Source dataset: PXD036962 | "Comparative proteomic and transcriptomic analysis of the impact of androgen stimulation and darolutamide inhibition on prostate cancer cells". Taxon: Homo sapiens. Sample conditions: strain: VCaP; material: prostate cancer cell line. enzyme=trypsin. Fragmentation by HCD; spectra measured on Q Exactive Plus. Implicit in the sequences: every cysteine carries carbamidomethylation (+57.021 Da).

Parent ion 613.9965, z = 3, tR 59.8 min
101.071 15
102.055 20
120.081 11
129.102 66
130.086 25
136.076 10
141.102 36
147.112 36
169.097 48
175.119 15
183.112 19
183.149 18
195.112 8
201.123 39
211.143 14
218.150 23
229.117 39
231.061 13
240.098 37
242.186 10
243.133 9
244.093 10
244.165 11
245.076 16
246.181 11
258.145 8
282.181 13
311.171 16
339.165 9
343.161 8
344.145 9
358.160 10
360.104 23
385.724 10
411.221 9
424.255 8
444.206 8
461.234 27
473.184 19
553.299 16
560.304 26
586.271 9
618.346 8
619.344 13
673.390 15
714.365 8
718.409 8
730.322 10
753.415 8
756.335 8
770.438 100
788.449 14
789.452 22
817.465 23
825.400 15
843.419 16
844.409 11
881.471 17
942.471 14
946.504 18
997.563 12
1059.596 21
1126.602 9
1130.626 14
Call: IDDELKEVQPLVNEAK, probability 99%
Modifications: none | Monoisotopic mass: 1838.9626 Da | Error: +2.8 ppm | Matched intensity: 63% | Protein's organism: Homo sapiens | Stretches of unproven order: I1-D2, N13-E14
Assignments:
m/z 770.44: y7
m/z 129.10: y1-H2O
m/z 201.12: a2
m/z 229.12: b2
m/z 147.11: y1
m/z 461.23: y4
m/z 560.30: y5
m/z 130.09: y1-NH3
m/z 218.15: y2
m/z 360.10: int. DDE
m/z 102.06: immonium E
m/z 473.18: b4
m/z 183.15: int. PL-CO
m/z 881.47: y8-NH3
m/z 245.08: int. DE
m/z 553.30: int. PLVNE
m/z 101.07: immonium Q
m/z 825.40: b7-H2O
m/z 673.39: y6
m/z 942.47: b8
m/z 211.14: int. PL
m/z 231.06: int. DD
m/z 619.34: y11-NH3++
m/z 997.56: y9
m/z 385.72: y7++
m/z 242.19: int. LK
m/z 358.16: int. DEL
m/z 244.09: int. NE
m/z 243.13: int. EL
m/z 1126.60: y10
m/z 586.27: b5
m/z 344.15: b3
m/z 343.16: int. VNE
m/z 258.15: int. KE
m/z 714.37: b6
m/z 444.21: y4-NH3
m/z 753.42: y7-NH3
m/z 424.26: int. PLVN